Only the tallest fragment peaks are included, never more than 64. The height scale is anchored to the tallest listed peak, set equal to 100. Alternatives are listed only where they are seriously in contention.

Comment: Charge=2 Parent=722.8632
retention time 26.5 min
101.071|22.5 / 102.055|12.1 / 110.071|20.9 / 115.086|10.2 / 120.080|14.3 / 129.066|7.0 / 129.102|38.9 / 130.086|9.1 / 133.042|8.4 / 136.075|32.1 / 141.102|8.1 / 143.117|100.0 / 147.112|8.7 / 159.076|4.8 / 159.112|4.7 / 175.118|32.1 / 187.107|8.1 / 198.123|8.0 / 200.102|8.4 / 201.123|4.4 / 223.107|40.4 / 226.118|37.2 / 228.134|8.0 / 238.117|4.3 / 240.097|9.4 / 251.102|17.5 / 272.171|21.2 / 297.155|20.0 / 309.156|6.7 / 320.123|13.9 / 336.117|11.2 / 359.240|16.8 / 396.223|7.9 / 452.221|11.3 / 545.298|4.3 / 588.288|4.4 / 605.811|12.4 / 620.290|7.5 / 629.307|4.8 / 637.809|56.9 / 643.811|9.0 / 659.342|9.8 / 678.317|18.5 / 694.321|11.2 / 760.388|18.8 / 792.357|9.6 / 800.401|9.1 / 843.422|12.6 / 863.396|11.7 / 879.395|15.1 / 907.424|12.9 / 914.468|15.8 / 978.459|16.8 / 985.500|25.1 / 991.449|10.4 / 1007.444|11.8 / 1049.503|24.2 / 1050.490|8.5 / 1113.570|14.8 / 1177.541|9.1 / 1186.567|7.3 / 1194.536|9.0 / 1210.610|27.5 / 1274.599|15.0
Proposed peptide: [Carbamidomethyl]-IPQAAM[Oxidation]TNADLAR (fairly high)
Modifications: carbamidomethylation on the N-terminus and oxidation on M6 | Calculated mass: 1443.7140 Da | Error: -1.5 ppm | Bonds covered: 10 of 12 | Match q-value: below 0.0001 | Neutral mass: 1443.712 Da | Stretches of unproven order: A9-D10, L11-A12
Peak identities:
  143.117 a1
  637.809 y12++
  175.118 y1
  1210.610 y12-CH4SO
  985.500 y10-CH4SO
  1049.503 y10
  101.071 immonium Q
  297.155 PQA internal
  760.388 y7
  978.459 y9
  359.240 y3
  914.468 y9-CH4SO
  1274.599 y12
  320.123 AM[Oxidation]T internal
  907.424 y8
  843.422 y8-CH4SO
  605.811 y12-CH4SO++
  659.342 y6
  1177.541 y11
  396.223 b3
  629.307 y12-NH3++
  545.298 y5

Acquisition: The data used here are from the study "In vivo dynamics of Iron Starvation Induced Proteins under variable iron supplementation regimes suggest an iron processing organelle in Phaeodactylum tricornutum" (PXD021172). Biological source: Phaeodactylum tricornutum. The sample: material: cells. Digestion enzyme: trypsin. Data were collected on Q Exactive Plus.